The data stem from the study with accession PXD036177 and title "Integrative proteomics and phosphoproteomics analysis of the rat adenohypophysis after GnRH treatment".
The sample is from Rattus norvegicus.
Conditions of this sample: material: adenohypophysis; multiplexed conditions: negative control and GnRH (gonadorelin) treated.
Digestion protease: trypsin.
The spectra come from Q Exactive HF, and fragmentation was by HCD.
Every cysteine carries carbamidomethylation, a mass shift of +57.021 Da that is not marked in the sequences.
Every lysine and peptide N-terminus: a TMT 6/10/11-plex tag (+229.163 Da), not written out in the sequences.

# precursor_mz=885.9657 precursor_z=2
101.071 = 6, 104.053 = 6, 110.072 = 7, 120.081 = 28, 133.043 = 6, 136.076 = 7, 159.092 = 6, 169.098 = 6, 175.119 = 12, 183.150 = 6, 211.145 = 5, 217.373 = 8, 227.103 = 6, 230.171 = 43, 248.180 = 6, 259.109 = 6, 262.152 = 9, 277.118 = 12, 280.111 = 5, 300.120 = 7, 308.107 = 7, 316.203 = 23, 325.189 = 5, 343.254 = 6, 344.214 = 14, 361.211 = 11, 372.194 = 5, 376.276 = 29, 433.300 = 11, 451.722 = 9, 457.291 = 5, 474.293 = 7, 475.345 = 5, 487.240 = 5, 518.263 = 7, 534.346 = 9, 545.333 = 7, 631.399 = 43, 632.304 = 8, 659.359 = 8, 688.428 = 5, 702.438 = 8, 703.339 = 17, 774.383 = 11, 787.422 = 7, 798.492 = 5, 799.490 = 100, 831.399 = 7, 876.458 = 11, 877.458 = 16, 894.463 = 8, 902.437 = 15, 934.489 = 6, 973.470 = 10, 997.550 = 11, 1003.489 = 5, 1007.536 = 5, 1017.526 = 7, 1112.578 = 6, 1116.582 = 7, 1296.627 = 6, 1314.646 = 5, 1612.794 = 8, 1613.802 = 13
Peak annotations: y1 at 175.119, y2 at 262.152, y9 at 997.550, y10 at 1112.578, y12 at 1314.646, b1 at 344.214, b4 at 659.359, b5 at 774.383, b8 at 1003.489, b9 at 1116.582, y12-H2O at 1296.627, precursor-NH3++ at 877.458, imm(F) at 120.081, whole tag at 230.171
Proposed peptide: NLSDDASALVFFSR
Est. probability: 99%
Mass error: +1.0 ppm
Share of listed intensity explained: 25%